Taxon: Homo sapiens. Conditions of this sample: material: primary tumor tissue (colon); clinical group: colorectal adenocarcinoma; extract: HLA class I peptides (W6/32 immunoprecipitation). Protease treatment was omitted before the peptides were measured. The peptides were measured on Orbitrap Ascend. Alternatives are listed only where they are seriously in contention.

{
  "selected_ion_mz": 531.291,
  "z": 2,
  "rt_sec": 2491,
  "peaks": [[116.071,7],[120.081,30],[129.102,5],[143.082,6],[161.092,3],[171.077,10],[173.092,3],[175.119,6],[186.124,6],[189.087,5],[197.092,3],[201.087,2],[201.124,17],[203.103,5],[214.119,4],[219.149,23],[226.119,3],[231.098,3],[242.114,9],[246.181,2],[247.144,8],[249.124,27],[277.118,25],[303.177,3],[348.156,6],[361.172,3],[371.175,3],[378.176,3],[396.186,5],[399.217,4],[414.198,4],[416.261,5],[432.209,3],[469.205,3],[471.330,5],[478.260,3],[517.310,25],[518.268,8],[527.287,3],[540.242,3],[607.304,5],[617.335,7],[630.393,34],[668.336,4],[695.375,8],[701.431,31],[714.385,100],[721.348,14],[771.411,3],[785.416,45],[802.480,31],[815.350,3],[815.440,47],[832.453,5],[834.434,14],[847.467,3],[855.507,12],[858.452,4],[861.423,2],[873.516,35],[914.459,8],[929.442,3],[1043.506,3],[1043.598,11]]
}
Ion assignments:
| m/z | ion |
|---|---|
| 175.119 | y1 +R |
| 303.177 | y2 +Q |
| 518.268 | y4 +TN |
| 617.335 | y5 +V |
| 714.385 | y6 +P |
| 815.440 | y7 +T |
| 247.144 | b2 +FV |
| 399.217 | y7-H2O++ |
| 219.149 | a2 |
| 120.081 | imm F |
Best candidate: FVTPVTNQR
Probability correct: 99%
Mods: none | Matched intensity: 32% | Cleavages seen: 6 of 8 | Protein: Histone-lysine N-methyltransferase 2C (KMT2C, Q8NEZ4) | Organism: Homo sapiens | Stretches of unproven order: F1-V2, T6-N7
Apparently also in the isolation window: STATAITIQR, 2+, precursor 531.30. Ions: b2 189.087, b4 361.172, y3 416.261, b5 432.209, y4 517.310, y5 630.393, y6 701.431, y7 802.480, y8 873.516